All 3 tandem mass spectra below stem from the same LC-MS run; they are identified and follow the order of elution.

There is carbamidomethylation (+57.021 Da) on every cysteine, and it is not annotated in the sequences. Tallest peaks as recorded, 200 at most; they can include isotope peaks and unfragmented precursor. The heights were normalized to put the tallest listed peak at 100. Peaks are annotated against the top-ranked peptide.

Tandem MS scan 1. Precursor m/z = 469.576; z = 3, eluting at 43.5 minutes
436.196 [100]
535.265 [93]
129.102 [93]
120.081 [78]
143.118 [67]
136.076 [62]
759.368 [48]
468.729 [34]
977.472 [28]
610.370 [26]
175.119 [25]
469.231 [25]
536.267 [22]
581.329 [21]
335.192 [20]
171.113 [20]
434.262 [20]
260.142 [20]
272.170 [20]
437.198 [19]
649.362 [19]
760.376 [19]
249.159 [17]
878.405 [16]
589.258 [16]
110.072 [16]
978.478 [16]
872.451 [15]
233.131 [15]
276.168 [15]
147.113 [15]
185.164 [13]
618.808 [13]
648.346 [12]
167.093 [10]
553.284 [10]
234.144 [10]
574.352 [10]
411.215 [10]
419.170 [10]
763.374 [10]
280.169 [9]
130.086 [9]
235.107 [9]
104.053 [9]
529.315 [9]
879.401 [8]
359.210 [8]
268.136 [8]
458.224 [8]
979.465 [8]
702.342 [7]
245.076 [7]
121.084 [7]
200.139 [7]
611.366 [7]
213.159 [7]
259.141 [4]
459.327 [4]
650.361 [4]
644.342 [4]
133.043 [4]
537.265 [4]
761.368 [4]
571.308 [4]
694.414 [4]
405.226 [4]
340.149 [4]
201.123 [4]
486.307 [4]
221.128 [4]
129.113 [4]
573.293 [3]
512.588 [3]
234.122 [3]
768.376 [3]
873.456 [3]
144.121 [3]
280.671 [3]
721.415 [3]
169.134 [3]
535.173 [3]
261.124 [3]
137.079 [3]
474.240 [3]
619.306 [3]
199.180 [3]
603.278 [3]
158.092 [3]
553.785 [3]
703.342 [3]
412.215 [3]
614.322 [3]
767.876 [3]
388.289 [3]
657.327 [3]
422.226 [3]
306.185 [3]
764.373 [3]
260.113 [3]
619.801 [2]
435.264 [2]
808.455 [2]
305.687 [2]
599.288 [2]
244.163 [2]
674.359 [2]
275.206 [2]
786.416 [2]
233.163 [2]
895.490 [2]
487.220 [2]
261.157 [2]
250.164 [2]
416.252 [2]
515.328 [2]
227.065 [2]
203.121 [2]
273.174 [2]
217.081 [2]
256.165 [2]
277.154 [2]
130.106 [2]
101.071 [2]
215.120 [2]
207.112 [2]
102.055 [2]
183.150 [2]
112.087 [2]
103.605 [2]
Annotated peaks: 175.119 -> y1 +R, 276.168 -> y2 +T, 436.196 -> y3 +C, 535.265 -> y4 +V, 268.136 -> y4²⁺, 648.346 -> y5 +I, 763.374 -> y6 +D, 878.405 -> y7 +D, 977.472 -> y8 +V, 553.284 -> y9²⁺ +K, 618.808 -> y10²⁺ +M, 171.113 -> b2 +AV, 529.315 -> b5 +MKV, 644.342 -> b6 +D, 759.368 -> b7 +D, 872.451 -> b8 +I, 158.092 -> y1-NH3, 259.141 -> y2-NH3, 419.170 -> y3-NH3, 207.112 -> b4-NH3²⁺, 143.118 -> a2, 185.164 -> int(IV-CO), 213.159 -> int(IV), 260.142 -> int(MK), 359.210 -> int(VMK), 458.224 -> int(KVDD), 474.240 -> int(MKVD), 104.053 -> immonium M, 112.087 -> immonium R-NH3, 129.113 -> immonium R, 133.043 -> immonium C(cam), 144.121 -> a2 13C, 437.198 -> y3 13C, 536.267 -> y4 13C, 553.785 -> y9²⁺ 13C, 619.306 -> y10²⁺ 13C, 760.376 -> b7 13C, 764.373 -> y6 13C, 873.456 -> b8 13C, 879.401 -> y7 13C, 978.478 -> y8 13C
Possible identities:
#1 AVMKVDDIVCTR, almost certain, 99%
Bond coverage: 10 of 11 | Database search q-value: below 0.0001 | Observed mass: 1405.706 Da
Likely also present: M(+15.99)LYSSSFDALKK (3+), giving 147.113 -> y1, 261.124 -> b2, 275.206 -> y2, 388.289 -> y3, 459.327 -> y4, 574.352 -> y5, 808.455 -> y7, 895.490 -> y8

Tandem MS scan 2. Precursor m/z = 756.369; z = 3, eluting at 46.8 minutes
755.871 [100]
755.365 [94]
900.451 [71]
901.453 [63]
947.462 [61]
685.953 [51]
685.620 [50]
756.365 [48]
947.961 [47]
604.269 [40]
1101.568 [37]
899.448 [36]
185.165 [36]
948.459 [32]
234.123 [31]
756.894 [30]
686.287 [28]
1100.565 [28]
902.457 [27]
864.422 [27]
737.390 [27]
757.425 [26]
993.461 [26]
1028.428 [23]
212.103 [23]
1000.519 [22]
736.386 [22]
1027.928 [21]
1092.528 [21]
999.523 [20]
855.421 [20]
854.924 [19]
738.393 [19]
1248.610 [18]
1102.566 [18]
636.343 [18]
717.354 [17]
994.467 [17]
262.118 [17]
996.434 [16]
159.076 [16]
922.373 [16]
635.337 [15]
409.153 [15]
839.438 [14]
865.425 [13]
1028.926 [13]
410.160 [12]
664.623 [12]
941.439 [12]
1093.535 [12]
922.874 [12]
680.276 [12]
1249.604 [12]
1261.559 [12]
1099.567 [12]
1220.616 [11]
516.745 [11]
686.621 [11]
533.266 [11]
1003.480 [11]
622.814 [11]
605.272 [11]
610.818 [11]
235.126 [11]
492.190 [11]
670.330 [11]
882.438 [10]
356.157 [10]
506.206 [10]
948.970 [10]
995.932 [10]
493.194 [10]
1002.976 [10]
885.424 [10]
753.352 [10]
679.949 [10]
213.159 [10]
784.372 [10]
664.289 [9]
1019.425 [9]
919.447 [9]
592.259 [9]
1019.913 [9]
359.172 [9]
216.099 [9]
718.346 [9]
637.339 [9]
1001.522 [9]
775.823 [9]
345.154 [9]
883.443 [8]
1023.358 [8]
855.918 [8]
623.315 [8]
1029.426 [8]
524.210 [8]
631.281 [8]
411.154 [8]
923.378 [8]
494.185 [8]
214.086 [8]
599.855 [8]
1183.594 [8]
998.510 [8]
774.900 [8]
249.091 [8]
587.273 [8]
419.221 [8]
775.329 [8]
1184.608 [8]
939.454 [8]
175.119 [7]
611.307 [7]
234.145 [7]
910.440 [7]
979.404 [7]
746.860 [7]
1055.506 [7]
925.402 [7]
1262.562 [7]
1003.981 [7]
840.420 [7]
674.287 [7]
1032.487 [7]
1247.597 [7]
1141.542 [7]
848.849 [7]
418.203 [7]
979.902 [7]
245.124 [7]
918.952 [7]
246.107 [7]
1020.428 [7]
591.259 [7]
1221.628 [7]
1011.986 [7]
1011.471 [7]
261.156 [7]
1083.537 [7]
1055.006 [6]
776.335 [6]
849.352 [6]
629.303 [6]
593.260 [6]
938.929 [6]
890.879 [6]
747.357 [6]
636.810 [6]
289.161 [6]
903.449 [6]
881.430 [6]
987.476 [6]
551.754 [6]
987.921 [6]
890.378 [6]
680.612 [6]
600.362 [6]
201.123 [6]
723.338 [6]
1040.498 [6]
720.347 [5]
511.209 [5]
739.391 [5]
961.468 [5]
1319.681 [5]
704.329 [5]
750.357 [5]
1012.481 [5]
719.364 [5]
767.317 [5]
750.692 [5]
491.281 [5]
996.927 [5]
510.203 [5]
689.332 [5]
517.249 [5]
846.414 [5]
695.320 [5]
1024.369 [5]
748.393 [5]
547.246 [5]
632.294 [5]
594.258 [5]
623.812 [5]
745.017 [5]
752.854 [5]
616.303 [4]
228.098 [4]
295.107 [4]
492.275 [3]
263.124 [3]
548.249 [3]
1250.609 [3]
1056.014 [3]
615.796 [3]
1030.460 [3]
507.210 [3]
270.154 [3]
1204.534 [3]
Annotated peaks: 175.119 -> y1 +R, 289.161 -> y2 +N, 418.203 -> y3 +E, 547.246 -> y4 +E, 604.269 -> y5 +G, 717.354 -> y6 +L, 864.422 -> y7 +F, 993.461 -> y8 +E, 1092.528 -> y9 +V, 1220.616 -> y10 +K, 610.818 -> y10²⁺, 1319.681 -> y11 +V, 774.900 -> y13²⁺ +TQ, 854.924 -> y14²⁺ +C, 918.952 -> y15²⁺ +Q, 947.462 -> y16²⁺ +G, 1055.006 -> y18²⁺ +SQ, 159.076 -> b2 +TG, 246.107 -> b3 +S, 846.414 -> y7-H2O, 910.440 -> y15-NH3²⁺, 1002.976 -> y17-NH3²⁺, 228.098 -> b3-H2O, 356.157 -> b4-H2O, 629.303 -> b12-NH3²⁺, 750.357 -> parent-H2O³⁺, 756.365 -> parent³⁺, 548.249 -> y4 13C, 605.272 -> y5 13C, 750.692 -> parent-H2O³⁺ 13C, 855.421 -> y14²⁺ 13C, 855.918 -> y14²⁺ 13C2, 865.425 -> y7 13C, 919.447 -> y15²⁺ 13C, 947.961 -> y16²⁺ 13C, 948.459 -> y16²⁺ 13C2, 994.467 -> y8 13C, 1003.480 -> y17-NH3²⁺ 13C, 1003.981 -> y17-NH3²⁺ 13C2, 1055.506 -> y18²⁺ 13C, 1056.014 -> y18²⁺ 13C2, 1093.535 -> y9 13C, 1221.628 -> y10 13C
Possible identities:
#1 TGSQGQCTQVKVEFLGEENR, highly likely, 90%
Bond coverage: 17 of 19 | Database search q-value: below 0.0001 | Observed mass: 2266.085 Da

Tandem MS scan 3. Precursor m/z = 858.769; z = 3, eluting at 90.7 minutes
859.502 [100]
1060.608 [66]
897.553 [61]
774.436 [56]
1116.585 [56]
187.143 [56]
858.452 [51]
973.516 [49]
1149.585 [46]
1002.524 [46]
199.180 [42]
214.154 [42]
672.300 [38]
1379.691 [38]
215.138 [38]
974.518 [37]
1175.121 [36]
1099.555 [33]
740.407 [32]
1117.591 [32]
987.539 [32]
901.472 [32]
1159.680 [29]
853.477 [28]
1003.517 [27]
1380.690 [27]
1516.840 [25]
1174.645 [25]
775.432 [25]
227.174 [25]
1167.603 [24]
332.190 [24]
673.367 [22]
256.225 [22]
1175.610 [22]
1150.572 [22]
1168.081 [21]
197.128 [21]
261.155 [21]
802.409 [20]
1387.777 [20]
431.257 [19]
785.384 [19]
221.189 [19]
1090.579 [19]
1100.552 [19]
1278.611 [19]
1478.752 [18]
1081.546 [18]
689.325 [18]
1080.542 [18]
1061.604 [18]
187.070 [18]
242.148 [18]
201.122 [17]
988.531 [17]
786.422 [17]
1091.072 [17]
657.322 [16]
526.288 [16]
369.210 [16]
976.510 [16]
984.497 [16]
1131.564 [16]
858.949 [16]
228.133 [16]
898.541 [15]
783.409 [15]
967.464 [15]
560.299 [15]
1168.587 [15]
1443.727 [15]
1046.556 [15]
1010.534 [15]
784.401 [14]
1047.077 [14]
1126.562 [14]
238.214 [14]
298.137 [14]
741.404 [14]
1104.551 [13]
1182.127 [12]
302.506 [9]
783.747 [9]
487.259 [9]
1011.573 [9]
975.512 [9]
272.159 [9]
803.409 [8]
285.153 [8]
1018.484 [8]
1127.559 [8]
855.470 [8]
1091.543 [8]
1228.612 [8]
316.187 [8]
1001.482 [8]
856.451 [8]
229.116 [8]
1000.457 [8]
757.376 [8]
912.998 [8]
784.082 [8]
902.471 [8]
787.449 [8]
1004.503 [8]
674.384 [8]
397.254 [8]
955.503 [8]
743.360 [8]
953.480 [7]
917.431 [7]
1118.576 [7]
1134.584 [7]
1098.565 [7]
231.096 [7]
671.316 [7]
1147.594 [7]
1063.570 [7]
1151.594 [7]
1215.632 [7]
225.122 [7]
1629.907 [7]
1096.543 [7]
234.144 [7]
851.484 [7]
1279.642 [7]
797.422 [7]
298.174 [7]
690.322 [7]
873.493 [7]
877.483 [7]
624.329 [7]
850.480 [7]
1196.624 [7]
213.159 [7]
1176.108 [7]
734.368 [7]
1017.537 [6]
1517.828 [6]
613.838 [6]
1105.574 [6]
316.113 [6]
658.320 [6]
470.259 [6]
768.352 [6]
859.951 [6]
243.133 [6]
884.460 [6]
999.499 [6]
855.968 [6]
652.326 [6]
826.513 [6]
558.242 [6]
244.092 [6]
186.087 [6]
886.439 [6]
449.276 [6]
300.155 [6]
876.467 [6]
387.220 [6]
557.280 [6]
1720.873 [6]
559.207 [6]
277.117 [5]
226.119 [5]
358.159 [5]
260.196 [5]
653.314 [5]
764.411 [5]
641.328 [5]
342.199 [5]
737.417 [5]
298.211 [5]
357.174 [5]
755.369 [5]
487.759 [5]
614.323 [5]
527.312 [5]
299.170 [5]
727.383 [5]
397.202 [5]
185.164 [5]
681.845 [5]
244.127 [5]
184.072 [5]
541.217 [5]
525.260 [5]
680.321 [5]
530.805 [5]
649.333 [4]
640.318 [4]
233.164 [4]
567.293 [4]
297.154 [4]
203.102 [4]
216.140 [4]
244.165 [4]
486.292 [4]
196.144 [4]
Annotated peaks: 261.155 -> y2 +NK, 332.190 -> y3 +A, 431.257 -> y4 +V, 560.299 -> y5 +E, 774.436 -> y7 +TL, 873.493 -> y8 +V, 987.539 -> y9 +N, 1116.585 -> y10 +E, 1215.632 -> y11 +V, 1443.727 -> y13 +NN, 186.087 -> b2 +QG, 689.325 -> b6, 802.409 -> b7 +I, 917.431 -> b8 +D, 1018.484 -> b9 +T, 1131.564 -> b10 +L, 244.127 -> y2-NH3, 1098.565 -> y10-H2O, 1099.555 -> y10-NH3, 559.207 -> b5-NH3, 671.316 -> b6-H2O, 672.300 -> b6-NH3, 784.401 -> b7-H2O, 785.384 -> b7-NH3, 1000.457 -> b9-H2O, 285.153 -> int(VAN), 300.155 -> int(EVA), 342.199 -> int(LID), 357.174 -> int(ENL), 470.259 -> int(ENLI), 690.322 -> b6 13C, 775.432 -> y7 13C, 803.409 -> b7 13C, 1100.552 -> y10-NH3 13C, 1117.591 -> y10 13C
Possible identities:
#1 QGFENLIDTLNNVENVTLEVANK, almost certain, 99%
Bond coverage: 15 of 22 | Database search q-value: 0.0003 | Observed mass: 2573.285 Da
Likely also present: QIGEEIGKEIVTEFTDLFEHLK (3+), giving 242.148 -> b2, 260.196 -> y2, 299.170 -> b3, 397.254 -> y3, 673.367 -> y5, 901.472 -> y7, 984.497 -> b9, 1002.524 -> y8, 1149.585 -> y9, 1478.752 -> y12, 1720.873 -> y14

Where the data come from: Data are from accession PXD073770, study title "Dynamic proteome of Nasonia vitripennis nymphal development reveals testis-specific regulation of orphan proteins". Organism(s): Nasonia vitripennis. The peptides result from digestion with trypsin. Note that the instrument was Q Exactive HF.